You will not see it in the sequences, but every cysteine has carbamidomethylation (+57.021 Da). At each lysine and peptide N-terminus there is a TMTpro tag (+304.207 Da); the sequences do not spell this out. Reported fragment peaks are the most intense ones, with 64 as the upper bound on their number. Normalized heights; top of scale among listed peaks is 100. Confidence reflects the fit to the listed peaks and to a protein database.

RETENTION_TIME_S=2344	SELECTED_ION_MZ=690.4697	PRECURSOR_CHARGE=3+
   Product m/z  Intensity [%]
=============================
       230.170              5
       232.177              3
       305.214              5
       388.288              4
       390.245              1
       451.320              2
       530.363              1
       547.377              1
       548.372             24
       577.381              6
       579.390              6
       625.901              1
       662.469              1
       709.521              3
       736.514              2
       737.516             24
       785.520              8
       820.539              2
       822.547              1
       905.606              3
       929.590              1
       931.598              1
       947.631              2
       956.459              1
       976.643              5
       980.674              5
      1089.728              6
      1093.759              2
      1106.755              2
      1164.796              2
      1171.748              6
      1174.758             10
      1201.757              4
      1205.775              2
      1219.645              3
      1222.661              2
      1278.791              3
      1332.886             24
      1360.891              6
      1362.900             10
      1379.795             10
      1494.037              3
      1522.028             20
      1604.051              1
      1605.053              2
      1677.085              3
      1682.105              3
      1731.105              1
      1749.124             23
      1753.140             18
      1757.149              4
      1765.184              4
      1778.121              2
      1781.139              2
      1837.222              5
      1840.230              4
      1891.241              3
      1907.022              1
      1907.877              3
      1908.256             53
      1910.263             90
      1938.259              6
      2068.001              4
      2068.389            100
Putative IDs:
- KPAALKPK, 99%
Formula: C72[13C]28H173N15[15N]8O21
Precursor error: -0.3 ppm
Explained intensity: 24%
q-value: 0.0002
Neutral mass: 2068.387 Da
Residues the ladder does not order: P2-A3
Ions assigned: 305.21 intact tag, 451.32 y1, 530.36 y2-H2O, 548.37 y2, 709.52 a1, 737.52 b1, 785.52 internal-PAALK, 905.61 b3, 976.64 b4, 980.67 y3, 1089.73 b5, 1093.76 y4, 1164.80 y5, 1332.89 y7, 1494.04 a6, 1522.03 b6

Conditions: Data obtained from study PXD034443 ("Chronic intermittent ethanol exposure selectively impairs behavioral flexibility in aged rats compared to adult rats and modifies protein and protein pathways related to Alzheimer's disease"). In terms of species, the sample is from Rattus norvegicus. The enzyme used for digestion was trypsin. Measured on Q Exactive HF.